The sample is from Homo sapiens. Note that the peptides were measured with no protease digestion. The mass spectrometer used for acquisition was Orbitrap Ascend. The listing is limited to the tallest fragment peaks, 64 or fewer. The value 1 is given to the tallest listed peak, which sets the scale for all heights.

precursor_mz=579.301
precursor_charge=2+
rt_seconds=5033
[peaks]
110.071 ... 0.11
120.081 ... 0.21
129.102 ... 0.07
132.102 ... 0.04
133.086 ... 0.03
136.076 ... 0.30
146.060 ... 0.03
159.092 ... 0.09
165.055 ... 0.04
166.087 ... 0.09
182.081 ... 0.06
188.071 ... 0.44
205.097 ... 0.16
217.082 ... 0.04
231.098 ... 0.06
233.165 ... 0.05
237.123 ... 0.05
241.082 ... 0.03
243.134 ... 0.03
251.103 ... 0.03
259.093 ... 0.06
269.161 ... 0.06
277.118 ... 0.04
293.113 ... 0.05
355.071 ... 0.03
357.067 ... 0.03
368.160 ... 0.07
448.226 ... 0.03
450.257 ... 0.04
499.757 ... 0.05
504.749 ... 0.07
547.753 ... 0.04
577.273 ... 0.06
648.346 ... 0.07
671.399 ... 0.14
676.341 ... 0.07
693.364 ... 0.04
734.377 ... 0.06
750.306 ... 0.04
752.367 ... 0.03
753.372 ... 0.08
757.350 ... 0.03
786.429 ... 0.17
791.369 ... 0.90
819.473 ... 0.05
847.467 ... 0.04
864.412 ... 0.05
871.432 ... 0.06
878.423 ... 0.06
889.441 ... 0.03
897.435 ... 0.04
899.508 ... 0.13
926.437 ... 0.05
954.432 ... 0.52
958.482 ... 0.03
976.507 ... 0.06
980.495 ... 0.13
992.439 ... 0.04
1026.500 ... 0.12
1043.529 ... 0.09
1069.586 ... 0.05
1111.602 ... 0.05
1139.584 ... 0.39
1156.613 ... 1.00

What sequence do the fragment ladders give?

Charge 2+ and m/z 579.301 put the neutral mass of the precursor at 1156.587 Da.

Here is the y series, read from the C-terminus and starting from water plus a proton (19.018):
y1 132.102: +113.084 = L/I
y2 269.161: +137.059 = H
y? 671.399: +402.238 = a gap, left open
y? 786.429: +115.030 = D
y? 899.508: +113.079 = L/I
From the last y ion to the whole peptide (MH+): 258.09 = tentatively E + E

b ladder, read from the N-terminal end, beginning with a proton (1.007):
b2 259.093: +258.086 = tentatively E + E
b? 889.441: +630.348 = a gap, left open
b? 1026.500: +137.059 = H
Whole peptide (MH+, less water) minus the last b ion: 113.08 = L/I

Reading, N- to C-terminus: [258.086]LD[402.238]HL (unresolved stretches are given as masses). L = Leu or Ile.

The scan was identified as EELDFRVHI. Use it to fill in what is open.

- EE: calculated 258.085, observed 258.086
- FRV: calculated 402.238, observed 402.238
Whole peptide: calculated 1156.588 Da, measured 1156.587.

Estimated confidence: confident, 99%
Annotated peaks:
110.071: immonium H
120.081: immonium F
132.102: y1
231.098: a2
241.082: b2-H2O
259.093: b2
269.161: y2
450.257: y7 2+
504.749: b8-H2O 2+
671.399: y5
786.429: y6
871.432: b7-H2O
889.441: b7
899.508: y7
1026.500: b8
Probable co-eluting peptide: REFGSVDYW/2 at m/z 579.76, with y1 205.097, y2 368.160, b5 577.273, b6 676.341, b7 791.369, b8 954.432